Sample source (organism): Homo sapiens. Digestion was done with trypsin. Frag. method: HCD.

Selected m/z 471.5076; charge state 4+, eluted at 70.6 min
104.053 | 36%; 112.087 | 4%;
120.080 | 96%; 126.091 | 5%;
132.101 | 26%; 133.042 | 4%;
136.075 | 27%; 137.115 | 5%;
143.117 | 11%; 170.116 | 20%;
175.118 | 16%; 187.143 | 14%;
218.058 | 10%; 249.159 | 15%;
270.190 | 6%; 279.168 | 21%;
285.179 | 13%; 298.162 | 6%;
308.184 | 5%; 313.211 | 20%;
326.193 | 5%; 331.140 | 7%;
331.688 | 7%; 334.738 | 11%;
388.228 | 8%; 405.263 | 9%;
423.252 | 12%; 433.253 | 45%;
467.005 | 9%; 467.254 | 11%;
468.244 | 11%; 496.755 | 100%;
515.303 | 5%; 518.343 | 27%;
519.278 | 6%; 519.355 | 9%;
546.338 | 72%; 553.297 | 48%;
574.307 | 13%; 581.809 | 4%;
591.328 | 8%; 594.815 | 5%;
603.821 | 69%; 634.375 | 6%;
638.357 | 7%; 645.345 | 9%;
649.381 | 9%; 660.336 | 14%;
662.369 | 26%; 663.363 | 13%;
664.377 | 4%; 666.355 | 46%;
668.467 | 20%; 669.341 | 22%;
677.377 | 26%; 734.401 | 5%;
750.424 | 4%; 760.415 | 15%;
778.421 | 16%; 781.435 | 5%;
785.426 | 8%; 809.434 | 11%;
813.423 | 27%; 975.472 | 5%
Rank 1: RLYIMTLGC[Carbamidomethyl]LAPYRR
Probability correct: 99%
Alternative assignments: none
Elemental formula: C84H139N25O20S2 | Calculated monoisotopic mass: 1882.0070 Da | Explained intensity: 60% | Bonds covered: 11 of 14 | Protein: N-alpha-acetyltransferase 50 (NAA50, Q9GZZ1) | Protein's organism: Homo sapiens | Measured neutral mass: 1882.001 Da | Stretches of unproven order: R1-L2, P12-R14
Annotation:
y1 175.118
y4 591.328
y5 662.369
y5++ 331.688
y6++ 388.228
y7++ 468.244
y8++ 496.755
y9++ 553.297
y10++ 603.821
y11++ 669.341
b2 270.190
b3 433.253
b4 546.338
b5 677.377
b6 778.421
y4-NH3 574.307
y5-NH3 645.345
y8-NH3 975.472
y10-H2O++ 594.815
y11-H2O++ 660.336
b6-H2O 760.415
a3 405.263
a4 518.343
a5 649.381
a6 750.424
prec-H2O++++ 467.005
prec-NH3++++ 467.254
internal GC[Carbamidomethyl] 218.058
internal LGC[Carbamidomethyl] 331.140
immonium M 104.053
immonium R-NH3 112.087
immonium C(cam) 133.042
immonium Y 136.075